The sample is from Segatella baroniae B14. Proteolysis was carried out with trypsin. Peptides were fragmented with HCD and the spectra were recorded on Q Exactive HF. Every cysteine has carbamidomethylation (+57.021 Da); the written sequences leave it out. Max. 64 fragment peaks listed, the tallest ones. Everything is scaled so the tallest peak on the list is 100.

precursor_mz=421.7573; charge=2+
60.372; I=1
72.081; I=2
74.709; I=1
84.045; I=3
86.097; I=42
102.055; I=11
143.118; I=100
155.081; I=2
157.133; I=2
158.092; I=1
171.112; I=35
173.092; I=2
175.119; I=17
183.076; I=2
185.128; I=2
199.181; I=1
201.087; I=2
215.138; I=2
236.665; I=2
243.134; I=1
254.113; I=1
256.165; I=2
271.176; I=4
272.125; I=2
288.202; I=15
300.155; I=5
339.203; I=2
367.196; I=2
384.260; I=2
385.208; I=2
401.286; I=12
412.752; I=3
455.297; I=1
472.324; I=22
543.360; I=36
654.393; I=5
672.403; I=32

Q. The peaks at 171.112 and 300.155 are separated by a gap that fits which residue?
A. The match is glutamate (E): gap 129.043, residue mass 129.043.

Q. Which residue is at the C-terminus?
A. Arginine (R).

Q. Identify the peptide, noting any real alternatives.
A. GLEAALIR
How sure: very strong, 99%

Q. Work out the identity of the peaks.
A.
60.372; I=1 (?)
72.081; I=2 (?)
74.709; I=1 (?)
84.045; I=3 (immonium E-18)
86.097; I=42 (immonium L/I)
102.055; I=11 (immonium E)
143.118; I=100 (a2)
155.081; I=2 (?)
157.133; I=2 (int(AL-28))
158.092; I=1 (y1-17)
171.112; I=35 (b2)
173.092; I=2 (int(EA-28))
175.119; I=17 (y1)
183.076; I=2 (int(EA-18))
185.128; I=2 (int(AL))
199.181; I=1 (?)
201.087; I=2 (int(EA))
215.138; I=2 (int(LE-28))
236.665; I=2 (y4(2+))
243.134; I=1 (int(LE))
254.113; I=1 (int(EAA-18))
256.165; I=2 (int(AAL))
271.176; I=4 (y2-17)
272.125; I=2 (int(EAA))
288.202; I=15 (y2)
300.155; I=5 (b3)
339.203; I=2 (?)
367.196; I=2 (?)
384.260; I=2 (y3-17)
385.208; I=2 (int(LEAA))
401.286; I=12 (y3)
412.752; I=3 (precursor-18(2+))
455.297; I=1 (y4-17)
472.324; I=22 (y4)
543.360; I=36 (y5)
654.393; I=5 (y6-18)
672.403; I=32 (y6)

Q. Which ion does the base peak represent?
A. The peak at m/z 143.118 is assigned to a2, which represents the first 2 residues (GL), charge 1+, minus CO.

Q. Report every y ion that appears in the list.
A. y1, y2, y3, y4, y5 and y6.